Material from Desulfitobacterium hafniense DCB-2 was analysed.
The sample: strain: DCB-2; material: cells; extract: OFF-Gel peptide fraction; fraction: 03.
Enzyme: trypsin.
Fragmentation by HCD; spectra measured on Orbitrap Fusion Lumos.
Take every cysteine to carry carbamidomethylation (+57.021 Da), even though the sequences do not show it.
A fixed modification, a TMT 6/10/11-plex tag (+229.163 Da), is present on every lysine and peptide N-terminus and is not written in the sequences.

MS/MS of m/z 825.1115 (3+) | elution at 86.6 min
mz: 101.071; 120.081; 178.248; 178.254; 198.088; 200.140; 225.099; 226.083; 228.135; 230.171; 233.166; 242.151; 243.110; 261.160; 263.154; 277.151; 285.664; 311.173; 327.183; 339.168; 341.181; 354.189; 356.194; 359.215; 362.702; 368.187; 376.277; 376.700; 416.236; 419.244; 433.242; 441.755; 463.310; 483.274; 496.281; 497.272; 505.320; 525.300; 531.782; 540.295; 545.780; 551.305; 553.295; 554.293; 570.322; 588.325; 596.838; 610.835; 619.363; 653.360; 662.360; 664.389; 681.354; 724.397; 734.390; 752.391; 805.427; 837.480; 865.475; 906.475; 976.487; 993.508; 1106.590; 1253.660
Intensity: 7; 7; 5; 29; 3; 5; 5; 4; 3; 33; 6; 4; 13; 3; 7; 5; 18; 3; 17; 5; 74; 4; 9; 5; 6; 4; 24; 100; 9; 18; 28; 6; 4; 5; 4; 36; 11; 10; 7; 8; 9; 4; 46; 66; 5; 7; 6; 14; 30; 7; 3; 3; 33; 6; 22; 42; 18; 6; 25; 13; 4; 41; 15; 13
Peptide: EGHQAIQNIFISTADNEK
Conf.: 99%
PTMs: only the fixed ones; Calculated monoisotopic mass: 2472.3014 Da; Error: +4.5 ppm; Matched intensity: 81%; Protein match: Rubrerythrin (Dhaf_0382, B8G1S6); Species: Desulfitobacterium hafniense; Observed mass: 2472.313 Da; Specificity: one end was not made by the enzyme
Peak labels: 101.071 = Imm-Q, 120.081 = Imm-F, 200.140 = int NI-CO, 228.135 = int NI, 230.171 = tag ion, 233.166 = int IF-CO, 242.151 = int IQ, 243.110 = int QN, 261.160 = int IF, 277.151 = b3^2, 341.181 = b4^2, 356.194 = int IQN, 359.215 = b1, 368.187 = b5-NH3^2, 376.277 = y1, 376.700 = b5^2, 416.236 = b2, 433.242 = b6^2, 497.272 = b7^2, 505.320 = y2, 525.300 = a3, 545.780 = b8-NH3^2, 553.295 = b3, 554.293 = b8^2, 610.835 = b9^2, 619.363 = y3, 653.360 = a4, 681.354 = b4, 724.397 = a5, 734.390 = y4, 752.391 = b5, 805.427 = y5, 837.480 = a6, 865.475 = b6, 906.475 = y6, 993.508 = y7, 1106.590 = y8, 1253.660 = y9